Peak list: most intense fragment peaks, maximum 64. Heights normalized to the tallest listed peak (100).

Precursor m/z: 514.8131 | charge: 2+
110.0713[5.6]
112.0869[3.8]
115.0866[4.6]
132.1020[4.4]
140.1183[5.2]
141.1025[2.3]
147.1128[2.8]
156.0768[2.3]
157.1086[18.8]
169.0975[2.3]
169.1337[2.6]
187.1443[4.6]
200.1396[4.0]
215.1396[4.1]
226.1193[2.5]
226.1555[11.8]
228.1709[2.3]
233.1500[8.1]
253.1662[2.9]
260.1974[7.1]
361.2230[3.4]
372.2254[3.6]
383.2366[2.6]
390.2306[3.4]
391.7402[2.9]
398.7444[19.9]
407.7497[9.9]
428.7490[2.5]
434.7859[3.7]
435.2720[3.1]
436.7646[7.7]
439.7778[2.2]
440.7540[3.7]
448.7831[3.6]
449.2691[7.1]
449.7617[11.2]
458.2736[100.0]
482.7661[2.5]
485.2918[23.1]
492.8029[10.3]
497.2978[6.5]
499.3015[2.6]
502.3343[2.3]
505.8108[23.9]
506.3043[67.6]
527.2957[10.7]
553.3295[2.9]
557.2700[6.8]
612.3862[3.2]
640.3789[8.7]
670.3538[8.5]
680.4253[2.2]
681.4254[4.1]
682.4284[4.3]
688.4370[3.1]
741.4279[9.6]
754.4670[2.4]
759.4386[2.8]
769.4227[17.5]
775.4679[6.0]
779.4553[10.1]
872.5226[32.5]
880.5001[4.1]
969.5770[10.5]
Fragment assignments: y1 132.1020 | y2 233.1500 | y4 502.3343 | y6 688.4370 | y7 775.4679 | y8 872.5226 | y8^2+ 436.7646 | b5 527.2957 | b6 640.3789 | b7^2+ 398.7444 | b8^2+ 449.2691 | y2-18 215.1396 | y3-17 372.2254 | b7-17 779.4553 | b7-17^2+ 390.2306 | b8-17 880.5001 | b8-17^2+ 440.7540 | a5 499.3015 | a6 612.3862 | p-18^2+ 505.8108 | p-17^2+ 506.3043 | R-17 immonium 112.0869
Best match: RPSSVLRTL
ID confidence: 90%
Not ruled out: RLQELRTI 5%
Modifications: none
Elemental formula: C44H81N15O13
Calculated monoisotopic mass: 1027.6138 Da
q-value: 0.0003
Precursor neutral mass: 1027.612 Da
Order not fixed by the main ion series: S4-V5

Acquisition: Biological source: Homo sapiens. Conditions of this sample: clinical group: metastatic ovarian cancer; extract: HLA class I immunopeptidome. Was there a digestion step? No, the peptides were measured without protease treatment. MS2 spectra: HCD, acquired on Orbitrap Eclipse.